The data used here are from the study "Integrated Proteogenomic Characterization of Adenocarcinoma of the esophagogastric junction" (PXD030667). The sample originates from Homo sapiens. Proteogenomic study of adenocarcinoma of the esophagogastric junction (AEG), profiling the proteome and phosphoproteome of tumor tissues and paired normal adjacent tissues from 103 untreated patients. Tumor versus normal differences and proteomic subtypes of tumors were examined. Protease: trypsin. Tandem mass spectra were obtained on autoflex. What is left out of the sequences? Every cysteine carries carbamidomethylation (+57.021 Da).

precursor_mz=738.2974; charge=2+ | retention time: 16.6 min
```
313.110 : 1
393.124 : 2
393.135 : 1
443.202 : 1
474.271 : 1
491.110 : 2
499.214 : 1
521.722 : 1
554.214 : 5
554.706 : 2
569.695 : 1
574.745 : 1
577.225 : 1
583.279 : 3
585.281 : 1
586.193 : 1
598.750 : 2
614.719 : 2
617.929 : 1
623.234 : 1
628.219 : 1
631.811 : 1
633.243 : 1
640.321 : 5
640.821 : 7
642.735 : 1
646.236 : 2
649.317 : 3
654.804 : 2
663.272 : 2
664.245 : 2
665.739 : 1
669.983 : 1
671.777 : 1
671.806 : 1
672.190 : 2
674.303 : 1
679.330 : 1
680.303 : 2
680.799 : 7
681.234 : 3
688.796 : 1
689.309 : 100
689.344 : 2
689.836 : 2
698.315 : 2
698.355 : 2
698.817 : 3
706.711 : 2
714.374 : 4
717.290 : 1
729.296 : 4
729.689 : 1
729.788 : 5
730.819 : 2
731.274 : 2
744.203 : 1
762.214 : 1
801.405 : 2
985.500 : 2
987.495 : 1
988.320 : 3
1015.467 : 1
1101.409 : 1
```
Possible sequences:
* S(ph)RS(ph)PSSPELNNK (98%)
Elemental formula: C53H92N18O27P2; Precursor mass error: -3.5 ppm; Protein match: Serine/arginine repetitive matrix protein 2 (SRRM2, Q9UQ35); Location: 1497-1508; Precursor neutral mass: 1474.580 Da; Stretches of unproven order: R2-S3, P4-S5, P7-E8, N10-K12
Explained peaks:
393.12 b3-98
491.11 b3
654.80 y11^2
664.25 b6-98
689.31 precursor-98^2
714.37 y6
729.30 precursor-18^2
729.79 precursor-17^2
744.20 b6-18
762.21 b6
801.41 y7
985.50 y9
988.32 b8
1101.41 b9